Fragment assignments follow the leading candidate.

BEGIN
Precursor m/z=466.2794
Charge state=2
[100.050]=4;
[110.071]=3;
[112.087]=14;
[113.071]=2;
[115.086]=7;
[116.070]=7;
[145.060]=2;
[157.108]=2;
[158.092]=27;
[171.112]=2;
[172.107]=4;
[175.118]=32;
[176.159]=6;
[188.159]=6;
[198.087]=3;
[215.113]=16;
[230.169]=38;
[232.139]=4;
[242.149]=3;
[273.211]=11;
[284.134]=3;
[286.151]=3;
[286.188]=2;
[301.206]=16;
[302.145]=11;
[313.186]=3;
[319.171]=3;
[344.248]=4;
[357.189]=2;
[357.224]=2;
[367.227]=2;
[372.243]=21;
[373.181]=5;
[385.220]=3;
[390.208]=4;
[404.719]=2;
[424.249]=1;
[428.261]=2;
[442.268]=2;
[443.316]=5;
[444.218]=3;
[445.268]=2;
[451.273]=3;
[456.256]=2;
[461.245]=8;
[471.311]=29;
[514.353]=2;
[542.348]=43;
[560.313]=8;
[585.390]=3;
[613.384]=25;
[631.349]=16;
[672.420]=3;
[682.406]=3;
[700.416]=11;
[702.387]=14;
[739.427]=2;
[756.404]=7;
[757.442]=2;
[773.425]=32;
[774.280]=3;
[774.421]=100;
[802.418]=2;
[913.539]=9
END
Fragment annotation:
| m/z | ion |
|---|---|
| 175.12 | y1 +R |
| 232.14 | y2 +G |
| 319.17 | y3 +S |
| 390.21 | y4 +A |
| 461.25 | y5 +A |
| 560.31 | y6 +V |
| 631.35 | y7 +A |
| 301.21 | b1 +[+229.1629]-A |
| 372.24 | b2 +A |
| 471.31 | b3 +V |
| 542.35 | b4 +A |
| 613.38 | b5 +A |
| 700.42 | b6 +S |
| 757.44 | b7 +G |
| 157.11 | y1-H2O |
| 158.09 | y1-NH3 |
| 215.11 | y2-NH3 |
| 302.15 | y3-NH3 |
| 373.18 | y4-NH3 |
| 444.22 | y5-NH3 |
| 682.41 | b6-H2O |
| 739.43 | b7-H2O |
| 273.21 | a1 |
| 344.25 | a2 |
| 443.32 | a3 |
| 514.35 | a4 |
| 585.39 | a5 |
| 672.42 | a6 |
| 145.06 | internal-SG |
| 171.11 | internal-AV |
| 242.15 | internal-AVA |
| 313.19 | internal-AVAA |
| 112.09 | imm. R-NH3 |
| 230.17 | whole tag |
Call: [+229.1629]-AAVAASGR
Estimated probability: 99%
Monoisotopic mass: 930.5450 Da | Mass error: -0.8 ppm | Bond coverage: 7 of 7 | Protein: Coiled-coil domain-containing protein 93 (NEMVEDRAFT_v1g90329, A7RQW5) | Protein positions: 210-217 | Measured neutral mass: 930.544 Da | Order taken from the database: none

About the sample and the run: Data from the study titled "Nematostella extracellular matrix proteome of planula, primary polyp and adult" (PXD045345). Sample organism: Nematostella vectensis. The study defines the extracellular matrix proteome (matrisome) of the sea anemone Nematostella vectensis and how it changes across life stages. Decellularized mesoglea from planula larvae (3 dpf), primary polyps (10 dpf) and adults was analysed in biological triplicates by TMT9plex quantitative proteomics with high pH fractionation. Conditions of this sample: material: decellularized mesoglea (extracellular matrix). Digestion protease: trypsin. Analysis was carried out on Q Exactive.